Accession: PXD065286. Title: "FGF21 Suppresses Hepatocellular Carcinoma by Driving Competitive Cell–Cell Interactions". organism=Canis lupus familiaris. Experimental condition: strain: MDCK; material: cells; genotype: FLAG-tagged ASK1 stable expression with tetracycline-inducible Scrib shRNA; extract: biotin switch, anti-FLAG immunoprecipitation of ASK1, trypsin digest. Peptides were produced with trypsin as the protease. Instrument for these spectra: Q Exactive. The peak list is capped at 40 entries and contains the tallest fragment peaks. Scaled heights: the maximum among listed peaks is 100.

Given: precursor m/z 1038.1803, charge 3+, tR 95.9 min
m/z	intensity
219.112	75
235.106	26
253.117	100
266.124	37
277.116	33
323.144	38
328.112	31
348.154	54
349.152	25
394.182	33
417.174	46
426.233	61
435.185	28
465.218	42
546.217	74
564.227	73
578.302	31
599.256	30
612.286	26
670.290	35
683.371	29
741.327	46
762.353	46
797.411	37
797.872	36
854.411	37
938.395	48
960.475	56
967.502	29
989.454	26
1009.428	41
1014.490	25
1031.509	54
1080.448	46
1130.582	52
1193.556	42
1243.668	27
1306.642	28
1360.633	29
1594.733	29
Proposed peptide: AFESEPSLQSGINYAVLLLAAGHQFESSF 90%
Theoretical neutral mass: 3111.5189 Da; Precursor mass error: +0.0 ppm; Explained intensity: 57%; Backbone bonds with an ion: 12 of 28; Neutral mass: 3111.519 Da; Order taken from the database: A1-F2, P6-Q9, S10-N13, Y14-A15, V16-L17, L19-A20, G22-S27, S28-F29
Peak annotations: 219.11 b2; 235.11 y2-H2O; 253.12 y2; 266.12 HQ internal; 277.12 FE internal; 323.14 GHQ internal; 348.15 b3; 349.15 NYA internal; 394.18 AGHQ internal; 417.17 b4-H2O; 426.23 PSLQ internal; 435.19 b4; 546.22 b5-H2O; 564.23 b5; 938.40 y8; 989.45 b9; 1009.43 y9; 1193.56 y11; 1306.64 y12; 1360.63 b13; 1594.73 b15